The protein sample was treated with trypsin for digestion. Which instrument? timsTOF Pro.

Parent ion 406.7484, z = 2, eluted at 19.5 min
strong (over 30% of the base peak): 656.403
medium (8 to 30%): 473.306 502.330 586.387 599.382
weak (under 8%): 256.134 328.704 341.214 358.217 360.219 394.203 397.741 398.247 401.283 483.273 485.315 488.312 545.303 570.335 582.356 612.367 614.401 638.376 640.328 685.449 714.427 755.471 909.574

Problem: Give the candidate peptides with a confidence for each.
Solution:
- GVGPTLLR	0.99

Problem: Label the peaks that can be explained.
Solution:
401.283 → y3
502.330 → y4
599.382 → y5
656.403 → y6
328.704 → y6 2+
755.471 → y7
638.376 → b7
582.356 → y5-NH3
394.203 → b5-H2O
397.741 → precursor-H2O 2+

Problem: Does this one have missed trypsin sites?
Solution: Zero.

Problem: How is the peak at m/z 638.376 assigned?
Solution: The signal at m/z 638.376 is annotated b7: the first 7 residues (GVGPTLL), charge 1+.

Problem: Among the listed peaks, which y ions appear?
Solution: y3, y4, y5, y6 and y7.